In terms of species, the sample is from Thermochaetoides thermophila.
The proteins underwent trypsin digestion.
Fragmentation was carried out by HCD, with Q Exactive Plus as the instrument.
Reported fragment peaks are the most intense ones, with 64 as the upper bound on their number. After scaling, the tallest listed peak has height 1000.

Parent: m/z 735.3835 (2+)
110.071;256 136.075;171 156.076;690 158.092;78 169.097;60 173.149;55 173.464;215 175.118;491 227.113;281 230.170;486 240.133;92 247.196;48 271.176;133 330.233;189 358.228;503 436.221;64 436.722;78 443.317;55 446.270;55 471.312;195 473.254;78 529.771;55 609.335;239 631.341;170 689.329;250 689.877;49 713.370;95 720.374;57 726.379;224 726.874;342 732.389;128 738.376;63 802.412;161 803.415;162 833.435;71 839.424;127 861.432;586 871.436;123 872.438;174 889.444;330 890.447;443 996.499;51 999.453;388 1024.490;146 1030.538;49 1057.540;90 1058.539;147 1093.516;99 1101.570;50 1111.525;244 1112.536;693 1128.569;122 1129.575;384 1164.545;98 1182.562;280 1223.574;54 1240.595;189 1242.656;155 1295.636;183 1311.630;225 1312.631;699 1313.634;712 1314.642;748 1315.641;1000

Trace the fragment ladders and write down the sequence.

The neutral mass is 1468.752 Da for the 2+ precursor at m/z 735.3835.

y ladder, read from the C-terminal end, beginning with water plus a proton (19.018):
y1 175.118: +156.100 = R
y? 446.270: +271.152 = a gap of unknown composition
y? 609.335: +163.065 = Y
y? 738.376: +129.041 = E
y? 839.424: +101.048 = T
y? 999.453: +160.029 = C(+57.02)
y? 1112.536: +113.083 = L/I
Going from the last y ion to the whole peptide (MH+): 357.22 = Q with the terminal +229.16

b-ion series, N-terminus onward, starting at 1.007 (a proton):
b1 358.228: +357.221 = Q with the terminal +229.16
b2 471.312: +113.084 = L/I
b3 631.341: +160.029 = C(+57.02)
b4 732.389: +101.048 = T
b5 861.432: +129.043 = E
b6 1024.490: +163.058 = Y
b7 1111.525: +87.035 = S
b8 1182.562: +71.037 = A
b9 1295.636: +113.074 = L/I
What is left from the last b ion to MH+ less water: 156.11 = R

Match = (+229.16)-QIC(+57.02)TEYSALR, mass (calc.) = 1468.755 Da. The steps do not tell L from I, so the letters chosen there are not shown by the ladders.

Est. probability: 99%
Fragment ions:
mz,ion
1112.536,y9
861.432,b5
358.228,b1
175.118,y1
230.170,intact tag
999.453,y8
726.874,precursor-NH3++
1182.562,b8
1111.525,b7
609.335,y5
726.379,precursor-H2O++
471.312,b2
330.233,a1
1295.636,b9
136.075,imm Y
631.341,b3
1024.490,b6
271.176,y2-NH3
732.389,b4
839.424,y7
1093.516,b7-H2O
1164.545,b8-H2O
158.092,y1-NH3
833.435,a5
738.376,y6
446.270,y4
443.317,a2
996.499,a6